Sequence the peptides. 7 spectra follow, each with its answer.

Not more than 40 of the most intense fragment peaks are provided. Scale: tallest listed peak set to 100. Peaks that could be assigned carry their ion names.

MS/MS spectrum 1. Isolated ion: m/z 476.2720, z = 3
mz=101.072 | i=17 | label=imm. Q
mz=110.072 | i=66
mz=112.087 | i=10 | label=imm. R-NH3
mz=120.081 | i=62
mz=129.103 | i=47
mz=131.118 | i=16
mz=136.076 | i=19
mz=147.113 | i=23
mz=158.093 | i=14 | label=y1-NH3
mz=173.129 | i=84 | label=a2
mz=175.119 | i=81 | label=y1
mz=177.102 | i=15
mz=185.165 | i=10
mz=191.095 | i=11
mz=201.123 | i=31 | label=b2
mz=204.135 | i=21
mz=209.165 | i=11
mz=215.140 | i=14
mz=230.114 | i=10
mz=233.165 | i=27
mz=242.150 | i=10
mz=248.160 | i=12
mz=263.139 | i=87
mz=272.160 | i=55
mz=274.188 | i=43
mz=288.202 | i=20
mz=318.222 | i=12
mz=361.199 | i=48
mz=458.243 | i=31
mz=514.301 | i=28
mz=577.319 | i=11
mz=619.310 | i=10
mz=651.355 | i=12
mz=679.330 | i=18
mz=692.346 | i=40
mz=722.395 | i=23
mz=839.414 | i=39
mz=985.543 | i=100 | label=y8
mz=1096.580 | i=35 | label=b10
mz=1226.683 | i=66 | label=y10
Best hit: TVLQPTVDELRR
Match confidence: 90%
Molecular formula: C61H107N19O20
Error: +0.1 ppm
Share of listed intensity explained: 34%

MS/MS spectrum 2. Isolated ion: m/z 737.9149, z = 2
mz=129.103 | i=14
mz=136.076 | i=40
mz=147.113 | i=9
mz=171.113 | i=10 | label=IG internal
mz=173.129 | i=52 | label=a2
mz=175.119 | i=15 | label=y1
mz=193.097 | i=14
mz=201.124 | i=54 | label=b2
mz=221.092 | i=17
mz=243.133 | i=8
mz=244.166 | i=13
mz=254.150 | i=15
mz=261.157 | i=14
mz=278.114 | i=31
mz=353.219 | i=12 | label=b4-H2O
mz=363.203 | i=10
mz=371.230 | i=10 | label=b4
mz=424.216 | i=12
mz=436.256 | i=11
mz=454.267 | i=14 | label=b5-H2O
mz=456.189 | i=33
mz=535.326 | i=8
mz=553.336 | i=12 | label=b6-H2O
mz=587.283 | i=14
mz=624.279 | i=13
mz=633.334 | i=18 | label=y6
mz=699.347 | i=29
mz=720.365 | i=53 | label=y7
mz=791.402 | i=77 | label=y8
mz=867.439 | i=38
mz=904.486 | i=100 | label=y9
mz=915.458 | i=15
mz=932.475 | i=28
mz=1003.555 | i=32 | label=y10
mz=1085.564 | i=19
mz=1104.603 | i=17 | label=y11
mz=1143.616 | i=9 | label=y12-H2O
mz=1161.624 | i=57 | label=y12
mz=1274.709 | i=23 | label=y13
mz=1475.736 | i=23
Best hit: TVIGTVLASSSVANR
Match confidence: 99%
Molecular formula: C62H111N19O22
Error: +0.1 ppm
Share of listed intensity explained: 57%

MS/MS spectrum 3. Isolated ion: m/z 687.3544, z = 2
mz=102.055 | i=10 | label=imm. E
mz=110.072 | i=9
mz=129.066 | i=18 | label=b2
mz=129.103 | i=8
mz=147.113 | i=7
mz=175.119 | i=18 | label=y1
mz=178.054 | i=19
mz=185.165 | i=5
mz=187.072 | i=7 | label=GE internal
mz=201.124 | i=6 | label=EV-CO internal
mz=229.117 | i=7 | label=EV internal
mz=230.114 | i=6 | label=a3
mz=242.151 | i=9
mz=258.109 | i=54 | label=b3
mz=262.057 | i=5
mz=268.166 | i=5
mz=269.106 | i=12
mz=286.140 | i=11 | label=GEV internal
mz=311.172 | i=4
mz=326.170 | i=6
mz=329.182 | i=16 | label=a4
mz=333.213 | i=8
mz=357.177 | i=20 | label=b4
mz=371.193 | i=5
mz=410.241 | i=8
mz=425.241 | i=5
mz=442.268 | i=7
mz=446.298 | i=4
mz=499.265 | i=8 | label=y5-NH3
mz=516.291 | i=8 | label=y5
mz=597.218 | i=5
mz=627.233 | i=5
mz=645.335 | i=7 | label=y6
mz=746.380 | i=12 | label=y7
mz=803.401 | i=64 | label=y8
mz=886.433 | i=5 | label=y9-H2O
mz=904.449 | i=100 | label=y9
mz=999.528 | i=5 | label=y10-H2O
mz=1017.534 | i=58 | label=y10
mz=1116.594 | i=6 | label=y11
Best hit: AGEVLTGTEQAAAR
Match confidence: 99%
Molecular formula: C56H96N18O22
Error: -0.3 ppm
Share of listed intensity explained: 77%

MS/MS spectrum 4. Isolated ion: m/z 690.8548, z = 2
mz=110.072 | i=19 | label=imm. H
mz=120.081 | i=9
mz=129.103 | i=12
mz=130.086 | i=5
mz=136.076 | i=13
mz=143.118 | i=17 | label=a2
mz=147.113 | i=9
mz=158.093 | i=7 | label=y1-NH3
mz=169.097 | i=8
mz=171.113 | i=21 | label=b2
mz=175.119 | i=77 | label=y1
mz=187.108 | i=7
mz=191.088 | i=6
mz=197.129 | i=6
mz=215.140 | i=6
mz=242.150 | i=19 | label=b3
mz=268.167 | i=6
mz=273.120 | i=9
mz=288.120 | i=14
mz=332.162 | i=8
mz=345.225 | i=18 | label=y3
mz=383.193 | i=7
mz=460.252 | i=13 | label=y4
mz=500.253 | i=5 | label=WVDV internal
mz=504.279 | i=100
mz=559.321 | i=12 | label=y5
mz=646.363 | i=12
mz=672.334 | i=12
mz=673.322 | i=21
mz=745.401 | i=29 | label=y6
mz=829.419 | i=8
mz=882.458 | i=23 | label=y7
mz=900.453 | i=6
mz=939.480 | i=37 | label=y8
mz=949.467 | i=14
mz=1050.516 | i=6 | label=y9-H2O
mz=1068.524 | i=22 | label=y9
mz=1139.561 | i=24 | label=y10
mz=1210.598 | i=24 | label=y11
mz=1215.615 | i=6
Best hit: GLAAEGHWVDVAR
Match confidence: 99%
Molecular formula: C61H93N19O18
Error: +0.3 ppm
Share of listed intensity explained: 55%

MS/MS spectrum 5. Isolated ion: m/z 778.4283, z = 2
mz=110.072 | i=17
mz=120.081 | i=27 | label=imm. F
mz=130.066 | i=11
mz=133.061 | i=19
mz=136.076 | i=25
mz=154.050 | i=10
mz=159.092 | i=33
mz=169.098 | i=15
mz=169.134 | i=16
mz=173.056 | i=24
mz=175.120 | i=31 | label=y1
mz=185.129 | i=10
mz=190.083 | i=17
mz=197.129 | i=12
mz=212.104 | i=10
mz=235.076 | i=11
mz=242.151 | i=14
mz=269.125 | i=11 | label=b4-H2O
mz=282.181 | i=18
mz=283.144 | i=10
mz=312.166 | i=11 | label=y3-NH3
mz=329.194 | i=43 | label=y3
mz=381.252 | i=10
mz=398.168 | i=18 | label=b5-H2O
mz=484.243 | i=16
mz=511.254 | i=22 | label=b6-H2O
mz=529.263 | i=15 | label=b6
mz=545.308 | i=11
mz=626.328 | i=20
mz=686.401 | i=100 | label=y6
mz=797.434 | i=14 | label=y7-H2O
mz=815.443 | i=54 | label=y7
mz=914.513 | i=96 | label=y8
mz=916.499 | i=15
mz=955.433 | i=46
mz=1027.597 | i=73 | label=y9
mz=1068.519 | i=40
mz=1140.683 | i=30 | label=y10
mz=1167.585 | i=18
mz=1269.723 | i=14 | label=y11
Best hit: AGGTELLVEPFLPGR
Match confidence: 99%
Molecular formula: C71H114N18O21
Error: +0.9 ppm
Share of listed intensity explained: 55%

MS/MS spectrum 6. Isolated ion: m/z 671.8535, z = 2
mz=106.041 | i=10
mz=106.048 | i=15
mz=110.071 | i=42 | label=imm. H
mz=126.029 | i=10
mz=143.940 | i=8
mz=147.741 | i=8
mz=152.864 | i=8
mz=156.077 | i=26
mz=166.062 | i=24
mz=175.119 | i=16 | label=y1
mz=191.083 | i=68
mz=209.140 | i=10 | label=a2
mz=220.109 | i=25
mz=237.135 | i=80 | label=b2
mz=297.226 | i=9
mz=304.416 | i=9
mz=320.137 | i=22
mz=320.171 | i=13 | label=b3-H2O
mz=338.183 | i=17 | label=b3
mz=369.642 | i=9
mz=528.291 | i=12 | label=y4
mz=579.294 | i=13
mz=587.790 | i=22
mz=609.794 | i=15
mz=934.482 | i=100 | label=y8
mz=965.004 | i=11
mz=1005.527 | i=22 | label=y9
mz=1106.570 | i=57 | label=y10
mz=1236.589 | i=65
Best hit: VHTAPAHTPQQR
Match confidence: 90%
Molecular formula: C57H91N21O17
Error: +1.7 ppm
Share of listed intensity explained: 50%

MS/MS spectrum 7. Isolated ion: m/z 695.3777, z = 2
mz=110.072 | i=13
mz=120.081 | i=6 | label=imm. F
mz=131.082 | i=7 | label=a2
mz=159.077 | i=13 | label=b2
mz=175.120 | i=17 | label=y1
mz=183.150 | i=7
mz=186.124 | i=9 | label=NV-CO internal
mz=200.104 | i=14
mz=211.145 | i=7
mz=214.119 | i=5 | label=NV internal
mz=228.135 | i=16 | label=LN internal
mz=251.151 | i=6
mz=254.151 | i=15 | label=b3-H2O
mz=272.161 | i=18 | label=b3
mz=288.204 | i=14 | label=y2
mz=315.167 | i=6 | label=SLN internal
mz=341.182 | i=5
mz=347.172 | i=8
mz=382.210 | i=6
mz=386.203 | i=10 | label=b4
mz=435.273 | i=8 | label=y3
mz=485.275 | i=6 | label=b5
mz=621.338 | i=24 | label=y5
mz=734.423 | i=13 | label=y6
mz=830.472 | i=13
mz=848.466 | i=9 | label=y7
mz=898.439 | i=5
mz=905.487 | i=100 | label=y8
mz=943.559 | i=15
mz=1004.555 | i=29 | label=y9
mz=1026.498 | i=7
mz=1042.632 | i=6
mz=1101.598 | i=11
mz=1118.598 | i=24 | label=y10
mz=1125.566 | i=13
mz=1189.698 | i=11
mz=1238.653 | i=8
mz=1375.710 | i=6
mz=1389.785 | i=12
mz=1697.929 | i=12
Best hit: ASLNVGNLGEFLR
Match confidence: 99%
Molecular formula: C61H100N18O19
Error: -0.3 ppm
Share of listed intensity explained: 65%

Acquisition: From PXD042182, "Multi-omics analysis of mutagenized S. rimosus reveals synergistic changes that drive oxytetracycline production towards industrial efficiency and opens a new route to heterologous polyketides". The sample was obtained from Streptomyces rimosus subsp. rimosus. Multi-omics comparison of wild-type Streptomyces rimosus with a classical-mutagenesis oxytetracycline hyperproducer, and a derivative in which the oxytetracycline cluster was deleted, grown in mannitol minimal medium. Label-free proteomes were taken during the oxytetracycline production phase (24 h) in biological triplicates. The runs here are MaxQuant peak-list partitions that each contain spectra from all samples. Proteolysis: trypsin. The measurements were made on Q Exactive HF. Peaks come from MaxQuant's processed lists, in which most multiply charged fragments are given as 1+.